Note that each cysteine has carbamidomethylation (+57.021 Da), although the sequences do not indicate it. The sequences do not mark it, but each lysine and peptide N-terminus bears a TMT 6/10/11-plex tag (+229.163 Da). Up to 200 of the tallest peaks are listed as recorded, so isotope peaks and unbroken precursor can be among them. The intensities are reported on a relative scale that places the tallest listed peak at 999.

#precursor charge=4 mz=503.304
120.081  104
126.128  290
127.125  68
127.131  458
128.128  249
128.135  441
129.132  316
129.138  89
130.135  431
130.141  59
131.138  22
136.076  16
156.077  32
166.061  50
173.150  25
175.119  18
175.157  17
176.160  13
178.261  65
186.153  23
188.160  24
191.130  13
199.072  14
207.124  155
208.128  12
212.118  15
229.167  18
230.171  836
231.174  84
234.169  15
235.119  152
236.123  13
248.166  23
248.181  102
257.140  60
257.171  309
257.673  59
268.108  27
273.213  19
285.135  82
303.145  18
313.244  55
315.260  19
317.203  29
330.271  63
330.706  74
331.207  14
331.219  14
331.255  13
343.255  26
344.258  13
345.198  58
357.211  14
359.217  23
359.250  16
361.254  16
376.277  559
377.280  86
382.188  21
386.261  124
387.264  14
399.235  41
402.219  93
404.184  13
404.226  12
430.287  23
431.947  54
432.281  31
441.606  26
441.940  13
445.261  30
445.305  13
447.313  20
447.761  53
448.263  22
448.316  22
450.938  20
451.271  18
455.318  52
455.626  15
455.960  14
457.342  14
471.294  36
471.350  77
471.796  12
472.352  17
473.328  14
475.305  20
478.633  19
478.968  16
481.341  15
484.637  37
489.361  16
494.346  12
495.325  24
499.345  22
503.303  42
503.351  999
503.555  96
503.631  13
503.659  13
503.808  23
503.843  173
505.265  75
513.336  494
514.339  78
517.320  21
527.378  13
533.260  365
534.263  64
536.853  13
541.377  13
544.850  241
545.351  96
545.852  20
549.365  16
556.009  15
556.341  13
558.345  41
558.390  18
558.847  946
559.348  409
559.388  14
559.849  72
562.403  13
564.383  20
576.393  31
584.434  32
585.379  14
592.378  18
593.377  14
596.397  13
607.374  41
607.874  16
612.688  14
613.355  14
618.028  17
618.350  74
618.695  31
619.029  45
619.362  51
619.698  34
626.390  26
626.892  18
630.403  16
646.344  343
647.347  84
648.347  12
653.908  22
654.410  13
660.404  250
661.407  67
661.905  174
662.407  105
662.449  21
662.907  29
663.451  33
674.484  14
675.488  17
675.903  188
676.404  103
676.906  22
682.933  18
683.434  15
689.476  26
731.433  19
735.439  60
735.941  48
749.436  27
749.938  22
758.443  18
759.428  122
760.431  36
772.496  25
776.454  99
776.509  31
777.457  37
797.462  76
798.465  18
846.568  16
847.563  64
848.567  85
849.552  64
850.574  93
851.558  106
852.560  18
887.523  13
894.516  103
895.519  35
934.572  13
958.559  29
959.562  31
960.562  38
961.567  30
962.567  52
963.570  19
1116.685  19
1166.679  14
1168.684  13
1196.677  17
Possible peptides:
1. N(+0.98)GMILKPHFHK | 99%
Modified residues: deamidation on N1
Calculated mass: 2009.1853 Da
Explained intensity: 67%
Measured neutral mass: 2009.187 Da
Order taken from the database: none
Fragment ions:
- b(6) 2+, 558.847
- cleaved tag, 230.171
- y(1), 376.277
- y(2), 513.336
- tag reporter, 127.131
- tag reporter, 128.135
- tag reporter, 130.135
- b(6) 2+ isotope, 559.348
- b(3), 533.260
- b(4), 646.344
- tag reporter, 129.132
- y(2) 2+, 257.171
- tag reporter, 126.128
- y(3), 660.404
- tag reporter, 128.128
- b(8) 2+, 675.903
- internal PH-CO, 207.124
- internal PH, 235.119
- b(5), 759.428
- imm. F, 120.081
- b(8) 2+ isotope, 676.404
- y(5), 894.516
- precursor 4+ isotope, 503.555
- b(2), 402.219
- tag reporter, 129.138
- y(1) isotope, 377.280
- b(4) isotope, 647.347
- cleaved tag isotope, 231.174
- internal HF, 285.135
- y(2) isotope, 514.339
- internal LK, 471.350
- y(4), 797.462
- a(3), 505.265
- y(3) 2+, 330.706
- a(4), 618.350
- b(6) 2+ 2nd isotope, 559.849
- tag reporter, 127.125
- y(3) isotope, 661.407
- b(3) isotope, 534.263
- internal HF-CO, 257.140
- tag reporter, 130.141
- y(2) 2+ isotope, 257.673
- b(1), 345.198
- y(5) 2+, 447.761
- internal KP, 455.318
- precursor 4+, 503.303
- b(7) 2+, 607.374
- y(4) 2+, 399.235
- b(5) isotope, 760.431
- y(5) isotope, 895.519
- internal ILK, 584.434
- a(1), 317.203
- b(9) 2+, 749.436
- y(6) 2+, 626.390
- y(2)-H2O, 495.325
- precursor 4+ 2nd isotope, 503.808
- b(8) 2+ 2nd isotope, 676.906
- tag reporter, 131.138
- b(9) 2+ isotope, 749.938
- y(5) 2+ isotope, 448.263
- internal PHF, 382.188
- b(8) 3+, 450.938
- a(5), 731.433
- b(6), 1116.685
- internal KPH, 592.378
- y(6) 2+ isotope, 626.892
- b(8) 3+ isotope, 451.271
- y(4) isotope, 798.465
- y(7) 2+, 682.933
- internal LK isotope, 472.352
- y(1)-NH3, 359.250
- b(7) 2+ isotope, 607.874
- y(7) 2+ isotope, 683.434
- y(7) 3+, 455.626
- y(10) 3+, 556.009
- y(7) 3+ isotope, 455.960
- y(3) 2+ isotope, 331.207
- internal KPH isotope, 593.377
- internal PH isotope, 236.123
- y(10) 3+ isotope, 556.341
- internal PH-CO isotope, 208.128
- b(4) 2nd isotope, 648.347

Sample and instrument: Material from Cricetulus griseus was analysed. Sample details: tmt channels: CHO-K1-IgG cells, CHL-YN-IgG cells, lung tissue (triplicates); fraction: 24. Proteins were subjected to digestion with trypsin. The instrument in this experiment was Orbitrap Fusion Lumos; ions were fragmented by HCD.